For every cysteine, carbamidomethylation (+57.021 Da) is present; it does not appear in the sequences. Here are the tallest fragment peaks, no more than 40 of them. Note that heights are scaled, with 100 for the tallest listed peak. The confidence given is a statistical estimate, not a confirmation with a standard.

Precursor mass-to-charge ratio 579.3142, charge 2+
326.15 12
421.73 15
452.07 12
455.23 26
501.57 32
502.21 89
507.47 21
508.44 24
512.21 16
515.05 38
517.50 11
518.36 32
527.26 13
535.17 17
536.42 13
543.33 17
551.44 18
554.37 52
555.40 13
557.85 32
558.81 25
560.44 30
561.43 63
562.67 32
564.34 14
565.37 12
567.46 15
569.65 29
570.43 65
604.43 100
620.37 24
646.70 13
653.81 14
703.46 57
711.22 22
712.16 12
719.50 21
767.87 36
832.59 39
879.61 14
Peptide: (fo)-TPVEVPVGGFK
Confidence in the match: fairly confident
Elemental formula: C54H84N12O16 | Calculated monoisotopic mass: 1156.6128 Da | Bond coverage: 5 of 10 | Protein: Plectin (PLEC, Q15149) | Protein positions: 3374-3384 | Protein's organism: Homo sapiens | Order not fixed by the main ion series: P2-V3, V7-K11
Annotated peaks: 326.15 is b3, 455.23 is b4, 507.47 is y5, 515.05 is y10 2+, 554.37 is b5, 555.40 is b5 13C, 570.43 is parent-H2O 2+, 604.43 is y6, 703.46 is y7, 832.59 is y8

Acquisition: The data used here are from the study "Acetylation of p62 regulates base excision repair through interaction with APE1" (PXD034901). The origin of the sample is Homo sapiens. The sample: material: cells; genotype: Flag-p62 K264Q (acetylation-mimic) expression; treatment: pull-down bait Flag-p62-K264Q; extract: Flag-M2 affinity purification. The enzyme used for digestion was trypsin. Fragmentation: CID; instrument: LTQ Orbitrap Elite. Fragment tolerance: 0.5 m/z.